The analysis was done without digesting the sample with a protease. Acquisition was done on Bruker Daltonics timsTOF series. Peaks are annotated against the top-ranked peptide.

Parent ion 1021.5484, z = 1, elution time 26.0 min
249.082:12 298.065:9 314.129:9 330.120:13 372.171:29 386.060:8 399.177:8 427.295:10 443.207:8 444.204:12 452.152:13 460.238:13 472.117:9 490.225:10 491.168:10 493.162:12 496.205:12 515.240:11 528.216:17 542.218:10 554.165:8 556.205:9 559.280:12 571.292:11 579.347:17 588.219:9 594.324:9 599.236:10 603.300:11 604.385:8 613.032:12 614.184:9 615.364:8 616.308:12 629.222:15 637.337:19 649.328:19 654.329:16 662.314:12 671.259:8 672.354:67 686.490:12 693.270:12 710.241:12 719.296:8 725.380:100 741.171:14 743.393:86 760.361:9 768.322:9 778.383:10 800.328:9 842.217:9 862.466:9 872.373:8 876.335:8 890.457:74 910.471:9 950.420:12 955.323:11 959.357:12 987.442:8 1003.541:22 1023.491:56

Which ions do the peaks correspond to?
579.35 = y5; 372.17 = b3 +IEE; 443.21 = b4 +A; 571.29 = b5 +K; 672.35 = b6 +T; 743.39 = b7 +A; 890.46 = b8 +F; 654.33 = b6-H2O; 725.38 = b7-H2O; 862.47 = a8; 1003.54 = precursor-H2O

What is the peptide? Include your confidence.
IEEAKTAFL (99%)

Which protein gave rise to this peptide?
Heme oxygenase 1 (HMOX1, P09601), residues 200 to 208.

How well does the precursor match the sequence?
The expected m/z is 1021.5564, making the error -7.9 ppm.

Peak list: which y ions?
y5.

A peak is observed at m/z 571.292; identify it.
Ion b5 is the peak at m/z 571.292: the first 5 residues (IEEAK), charge 1+.